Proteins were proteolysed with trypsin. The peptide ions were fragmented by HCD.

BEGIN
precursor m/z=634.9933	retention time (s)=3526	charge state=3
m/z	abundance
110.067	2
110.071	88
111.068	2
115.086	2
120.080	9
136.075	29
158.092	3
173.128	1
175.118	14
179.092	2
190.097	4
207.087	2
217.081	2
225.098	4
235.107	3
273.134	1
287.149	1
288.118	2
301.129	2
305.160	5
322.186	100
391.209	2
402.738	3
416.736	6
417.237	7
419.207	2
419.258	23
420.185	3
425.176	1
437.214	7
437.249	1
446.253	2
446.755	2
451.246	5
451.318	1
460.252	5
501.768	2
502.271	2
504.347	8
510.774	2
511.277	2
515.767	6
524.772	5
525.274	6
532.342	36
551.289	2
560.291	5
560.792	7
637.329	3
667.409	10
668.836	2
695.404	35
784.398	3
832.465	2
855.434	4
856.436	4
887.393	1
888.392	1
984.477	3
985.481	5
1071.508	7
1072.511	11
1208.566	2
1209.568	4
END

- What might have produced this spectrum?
  [TMTpro]-NLYHSEAFSIN[Deamidated]FR
Conf.: 0.99

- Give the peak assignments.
  175.12 = y1; 322.19 = y2; 437.21 = y3; 637.33 = y5; 784.40 = y6; 855.43 = y7; 984.48 = y8; 1071.51 = y9; 1208.57 = y10; 419.26 = b1; 532.34 = b2; 695.40 = b3; 832.47 = b4; 416.74 = b4++; 460.25 = b5++; 524.77 = b6++; 560.29 = b7++; 158.09 = y1-NH3; 305.16 = y2-NH3; 420.19 = y3-NH3; 451.25 = b5-H2O++; 515.77 = b6-H2O++; 551.29 = b7-H2O++; 504.35 = a2; 667.41 = a3; 207.09 = int(HS-H2O); 217.08 = int(SE); 225.10 = int(HS); 235.11 = int(FS); 273.13 = int(YH-CO); 288.12 = int(SEA); 301.13 = int(YH); 425.18 = int(HSEA); 110.07 = Imm-H; 120.08 = Imm-F; 136.08 = Imm-Y; 417.24 = b4++ isotope; 525.27 = b6++ isotope; 560.79 = b7++ isotope; 856.44 = y7 isotope

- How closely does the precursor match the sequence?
  The calculated value is m/z 634.9938, and the resulting error is -0.8 ppm.

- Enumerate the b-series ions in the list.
  b1, b2, b3, b4, b5, b6 and b7.